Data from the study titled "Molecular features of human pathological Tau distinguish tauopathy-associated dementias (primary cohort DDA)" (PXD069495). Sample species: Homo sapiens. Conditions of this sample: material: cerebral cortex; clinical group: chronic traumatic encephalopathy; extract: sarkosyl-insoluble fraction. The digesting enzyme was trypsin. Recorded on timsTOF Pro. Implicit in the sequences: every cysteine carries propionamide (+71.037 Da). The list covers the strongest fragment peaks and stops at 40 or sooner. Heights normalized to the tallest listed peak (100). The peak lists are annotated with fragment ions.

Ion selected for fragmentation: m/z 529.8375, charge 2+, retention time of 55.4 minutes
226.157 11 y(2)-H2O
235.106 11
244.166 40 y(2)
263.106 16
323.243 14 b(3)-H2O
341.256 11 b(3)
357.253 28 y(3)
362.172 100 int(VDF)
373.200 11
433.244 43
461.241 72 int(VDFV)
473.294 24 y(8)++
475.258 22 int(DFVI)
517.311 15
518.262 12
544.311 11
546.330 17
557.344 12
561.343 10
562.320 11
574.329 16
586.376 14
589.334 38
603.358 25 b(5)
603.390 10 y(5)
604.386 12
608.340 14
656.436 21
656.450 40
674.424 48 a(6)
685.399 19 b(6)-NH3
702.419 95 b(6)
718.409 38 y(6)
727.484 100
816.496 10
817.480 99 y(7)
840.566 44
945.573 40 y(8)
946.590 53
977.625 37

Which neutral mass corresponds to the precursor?
1057.660 Da, calculated as (m/z − 1.00728) × 2.

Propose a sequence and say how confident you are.
IKVDFVIPK
ID confidence: 0.99
Probably mixed in: GVEKPPHLAALILAR/3 at m/z 529.00, with b(6) 608.34, y(6) 656.45, y(7) 727.48, y(8) 840.57, y(9) 977.63